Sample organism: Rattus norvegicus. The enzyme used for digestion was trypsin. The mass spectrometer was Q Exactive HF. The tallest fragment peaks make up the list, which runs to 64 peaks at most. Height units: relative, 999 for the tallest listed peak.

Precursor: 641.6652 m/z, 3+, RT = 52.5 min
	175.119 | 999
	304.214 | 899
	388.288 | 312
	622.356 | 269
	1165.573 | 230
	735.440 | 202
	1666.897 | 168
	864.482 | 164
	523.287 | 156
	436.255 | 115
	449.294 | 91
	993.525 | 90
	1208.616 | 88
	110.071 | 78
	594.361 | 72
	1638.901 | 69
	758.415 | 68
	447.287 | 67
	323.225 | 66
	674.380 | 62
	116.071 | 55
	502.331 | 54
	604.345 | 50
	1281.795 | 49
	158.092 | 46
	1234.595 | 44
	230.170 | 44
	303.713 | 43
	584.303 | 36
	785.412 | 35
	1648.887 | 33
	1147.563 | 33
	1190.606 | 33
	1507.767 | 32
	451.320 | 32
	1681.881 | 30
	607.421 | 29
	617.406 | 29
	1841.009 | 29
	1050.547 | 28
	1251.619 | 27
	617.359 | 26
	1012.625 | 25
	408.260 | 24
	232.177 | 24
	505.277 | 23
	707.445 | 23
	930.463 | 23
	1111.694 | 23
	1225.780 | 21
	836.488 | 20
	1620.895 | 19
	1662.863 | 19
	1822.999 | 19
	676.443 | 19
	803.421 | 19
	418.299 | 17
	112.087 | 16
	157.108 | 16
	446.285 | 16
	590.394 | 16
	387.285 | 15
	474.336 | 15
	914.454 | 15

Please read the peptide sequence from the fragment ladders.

The precursor ion (m/z 641.6652, charge 3+) has a neutral mass of 1921.974 Da.

y series read C-terminus first; origin at water plus a proton (19.018):
y1 175.119: +156.101 = R
y2 607.421: +432.302 = K(+304.21)
y3 758.415: +150.994 = C(+47.98)
y5 930.463: +172.048 = possibly D + G (order not shown)
MH+ - last y ion: 992.52 = a stretch of undetermined residues

Starting from a proton (1.007), the b series reads from the N-terminus:
b1 436.255: +435.248 = M with the terminal +304.21
b2 523.287: +87.032 = S
b3 622.356: +99.069 = V
b4 735.440: +113.084 = L/I
b5 864.482: +129.042 = E
b6 993.525: +129.043 = E
b7 1050.547: +57.022 = G
b8 1165.573: +115.026 = D
From the final b ion to the whole peptide (MH+ minus water): 739.40 = a stretch of undetermined residues

This spectrum was matched to [+304.2071]-MSVIEEGDC[+47.9847]K[+304.2071]R, which has a computed mass of 1921.973 Da. The ladders do not distinguish L from I.

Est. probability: 0.90
Ions assigned: y1 175.119, y2 607.421, y2(2+) 304.214, y3 758.415, y5 930.463, b1 436.255, b2 523.287, b3 622.356, b4 735.440, b5 864.482, b6 993.525, b7 1050.547, b8 1165.573, y1-H2O 157.108, y1-NH3 158.092, y2-NH3 590.394, b2-H2O 505.277, b3-H2O 604.345, b8-H2O 1147.563, a1 408.260, a3 594.361, a4 707.445, a5 836.488, C[+47.9847]K[+304.2071] internal 584.303, immonium R-NH3 112.087